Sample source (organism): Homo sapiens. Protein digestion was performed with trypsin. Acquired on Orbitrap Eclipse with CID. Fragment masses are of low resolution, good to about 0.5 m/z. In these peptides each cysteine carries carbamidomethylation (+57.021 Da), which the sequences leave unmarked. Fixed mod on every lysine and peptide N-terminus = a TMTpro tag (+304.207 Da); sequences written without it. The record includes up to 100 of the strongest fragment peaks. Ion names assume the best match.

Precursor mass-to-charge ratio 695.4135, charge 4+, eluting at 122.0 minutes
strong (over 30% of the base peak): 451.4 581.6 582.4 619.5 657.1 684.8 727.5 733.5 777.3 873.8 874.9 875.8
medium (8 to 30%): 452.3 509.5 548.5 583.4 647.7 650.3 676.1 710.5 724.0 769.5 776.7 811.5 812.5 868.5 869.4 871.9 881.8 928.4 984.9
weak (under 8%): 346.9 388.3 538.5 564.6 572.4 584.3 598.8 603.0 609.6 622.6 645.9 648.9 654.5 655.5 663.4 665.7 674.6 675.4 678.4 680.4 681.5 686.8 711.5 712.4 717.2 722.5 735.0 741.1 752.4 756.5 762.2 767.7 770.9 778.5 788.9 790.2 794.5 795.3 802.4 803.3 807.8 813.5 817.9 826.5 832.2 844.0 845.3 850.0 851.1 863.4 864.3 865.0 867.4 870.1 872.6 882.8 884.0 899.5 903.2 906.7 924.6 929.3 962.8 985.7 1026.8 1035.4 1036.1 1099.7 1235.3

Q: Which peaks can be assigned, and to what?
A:
mz,ion
657.1,b11+++
733.5,b13+++
619.5,b10+++
451.4,y1
582.4,y2
581.6,b9+++
509.5,b6++
984.9,b11++
811.5,y4
928.4,b10++
871.9,b9++
881.8,y9++
710.5,y3
452.3,y1 13C
583.4,y2 13C
812.5,y4 13C
711.5,y3 13C
924.6,y5

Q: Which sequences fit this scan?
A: RQTVLDKYELLTQMK
Confidence: 99%
Lower-ranked matches: none